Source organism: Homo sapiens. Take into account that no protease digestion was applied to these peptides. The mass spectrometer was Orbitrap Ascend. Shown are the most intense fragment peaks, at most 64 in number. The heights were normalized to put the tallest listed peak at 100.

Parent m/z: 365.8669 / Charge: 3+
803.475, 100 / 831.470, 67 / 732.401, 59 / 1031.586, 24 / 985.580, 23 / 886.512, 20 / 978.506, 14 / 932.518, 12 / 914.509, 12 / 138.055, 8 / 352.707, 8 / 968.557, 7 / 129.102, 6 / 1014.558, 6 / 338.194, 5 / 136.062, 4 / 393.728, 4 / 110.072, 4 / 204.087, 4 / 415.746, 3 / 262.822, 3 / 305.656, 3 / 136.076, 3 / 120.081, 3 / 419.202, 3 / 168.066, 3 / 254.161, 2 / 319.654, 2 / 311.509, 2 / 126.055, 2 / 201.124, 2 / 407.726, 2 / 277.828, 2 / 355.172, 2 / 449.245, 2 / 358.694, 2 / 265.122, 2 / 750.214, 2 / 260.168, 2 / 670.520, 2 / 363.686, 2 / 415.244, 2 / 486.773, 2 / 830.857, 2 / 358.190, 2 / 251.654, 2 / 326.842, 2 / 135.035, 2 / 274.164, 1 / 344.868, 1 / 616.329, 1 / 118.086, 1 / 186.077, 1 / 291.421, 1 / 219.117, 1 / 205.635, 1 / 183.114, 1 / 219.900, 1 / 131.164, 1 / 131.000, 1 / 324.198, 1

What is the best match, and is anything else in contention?
RPRHQGVM[Oxidation]V, very strong

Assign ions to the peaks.
118.086,y1+
265.122,y2+
254.161,b2+
205.635,b3++
274.164,b4++
338.194,b5++
732.401,b6+
831.470,b7+
978.506,b8+
201.124,y2-CH4SO+
358.190,b6-NH3++
407.726,b7-NH3++
914.509,b8-CH4SO+
803.475,a7+
110.072,imm. H

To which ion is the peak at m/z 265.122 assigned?
m/z 265.122: y2+, the last 2 residues (MV), charge 1+.

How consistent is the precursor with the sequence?
Taking 365.8662 as the calculated m/z, the error equals +1.9 ppm.